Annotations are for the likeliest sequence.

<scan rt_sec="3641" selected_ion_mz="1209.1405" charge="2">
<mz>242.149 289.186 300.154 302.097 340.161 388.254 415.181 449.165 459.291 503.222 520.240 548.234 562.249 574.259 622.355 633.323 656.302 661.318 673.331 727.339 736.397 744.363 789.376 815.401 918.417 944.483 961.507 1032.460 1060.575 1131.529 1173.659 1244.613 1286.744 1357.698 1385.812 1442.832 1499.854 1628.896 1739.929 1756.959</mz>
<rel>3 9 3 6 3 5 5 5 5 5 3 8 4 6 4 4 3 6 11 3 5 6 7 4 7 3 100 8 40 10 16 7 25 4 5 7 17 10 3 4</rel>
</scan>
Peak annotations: nothing assigned
Putative peptide: unidentified

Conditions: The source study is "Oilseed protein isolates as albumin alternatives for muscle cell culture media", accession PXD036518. Sample conditions: organism: Glycine max; material: soybean protein isolate; extract: alkaline extraction, acid precipitation, soluble at pH 7.2, ultrafiltration 3 kDa. Protein cleavage by trypsin. Spectra from Orbitrap Exploris 480, fragmentation method HCD.